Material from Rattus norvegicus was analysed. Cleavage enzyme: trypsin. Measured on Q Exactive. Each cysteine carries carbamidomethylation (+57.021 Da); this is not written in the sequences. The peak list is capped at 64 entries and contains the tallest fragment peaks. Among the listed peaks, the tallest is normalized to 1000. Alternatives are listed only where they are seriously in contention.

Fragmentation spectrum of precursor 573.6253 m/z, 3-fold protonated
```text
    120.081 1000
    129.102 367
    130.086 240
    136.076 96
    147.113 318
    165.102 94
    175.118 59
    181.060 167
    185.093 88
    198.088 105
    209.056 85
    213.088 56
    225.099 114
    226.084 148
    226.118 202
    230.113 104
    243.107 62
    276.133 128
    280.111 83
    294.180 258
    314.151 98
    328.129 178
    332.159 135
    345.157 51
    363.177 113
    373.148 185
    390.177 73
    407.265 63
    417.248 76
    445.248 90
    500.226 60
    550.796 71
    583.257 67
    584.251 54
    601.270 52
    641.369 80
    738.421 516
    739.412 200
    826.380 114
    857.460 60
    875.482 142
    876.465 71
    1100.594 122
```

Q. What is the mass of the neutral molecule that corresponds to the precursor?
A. Multiplying (m/z − 1.00728) by 3 gives a neutral mass of 1717.854 Da.

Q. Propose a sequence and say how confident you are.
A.
* QNFQTPQHPSFLFK | almost certain, 99%

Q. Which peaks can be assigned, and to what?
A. {"immonium F": 120.081, "y6": 738.421, "y1-H2O": 129.102, "y1": 147.113, "y2": 294.180, "y1-NH3": 130.086, "PQ internal": 226.118, "b3-NH3": 373.148, "b2-NH3": 226.084, "y7": 875.482, "PSF internal": 332.159, "FQ internal": 276.133, "y9": 1100.594, "b2-H2O": 225.099, "b7-H2O": 826.380, "PQH internal": 363.177, "QT internal": 230.113, "PSF-H2O internal": 314.151, "PS internal": 185.093, "y5": 641.369, "b3": 390.177, "y9++": 550.796, "y3": 407.265, "b2": 243.107, "b4-H2O": 500.226, "y7-H2O": 857.460, "b5-H2O": 601.270}

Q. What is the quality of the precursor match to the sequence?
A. The calculated m/z is 573.6265, so the error is -2.1 ppm.